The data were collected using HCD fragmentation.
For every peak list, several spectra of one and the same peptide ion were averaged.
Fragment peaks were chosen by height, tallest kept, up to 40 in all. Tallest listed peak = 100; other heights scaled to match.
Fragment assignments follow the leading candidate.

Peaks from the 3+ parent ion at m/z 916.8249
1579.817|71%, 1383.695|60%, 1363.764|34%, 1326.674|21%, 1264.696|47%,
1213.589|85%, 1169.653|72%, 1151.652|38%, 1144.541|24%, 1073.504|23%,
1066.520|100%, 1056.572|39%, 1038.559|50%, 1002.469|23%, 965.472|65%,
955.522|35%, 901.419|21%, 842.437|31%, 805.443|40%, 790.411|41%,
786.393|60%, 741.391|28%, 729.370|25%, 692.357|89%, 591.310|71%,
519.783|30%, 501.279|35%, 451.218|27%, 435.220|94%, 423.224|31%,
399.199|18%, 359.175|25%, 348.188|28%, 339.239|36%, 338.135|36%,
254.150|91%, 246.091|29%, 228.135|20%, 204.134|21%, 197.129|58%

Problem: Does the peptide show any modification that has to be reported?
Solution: Yes. The peptide carries the following: carbamidomethylation on C18.

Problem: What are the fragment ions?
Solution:
* 197.129 = internal PV
* 204.134 = y2
* 228.135 = internal NL
* 254.150 = internal PVG
* 348.188 = y4
* 399.199 = b4
* 435.220 = y5
* 519.783 = b10-H2O(2+)
* 591.310 = y7
* 692.357 = y8
* 741.391 = b7
* 790.411 = y16(2+)
* 805.443 = y9
* 842.437 = b8
* 955.522 = b9
* 965.472 = y10
* 1038.559 = b10-H2O
* 1056.572 = b10
* 1066.520 = y11
* 1151.652 = b11-H2O
* 1169.653 = b11
* 1213.589 = y12
* 1326.674 = y13
* 1383.695 = y14
* 1579.817 = y16

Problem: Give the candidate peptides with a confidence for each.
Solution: GNNLKDVTLTLPVGLFTC[Carbamidomethyl]ITGVSGSGK, confident, 99%

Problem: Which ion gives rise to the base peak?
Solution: That peak, m/z 1066.520, is y11: the last 11 residues (TCITGVSGSGK), charge 1+.

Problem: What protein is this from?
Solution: UvrABC system protein A (uvrA, P0A698), residues 620 to 646.

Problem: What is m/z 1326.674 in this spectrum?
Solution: m/z 1326.674 is due to y13, that is, the last 13 residues (LFTCITGVSGSGK), charge 1+.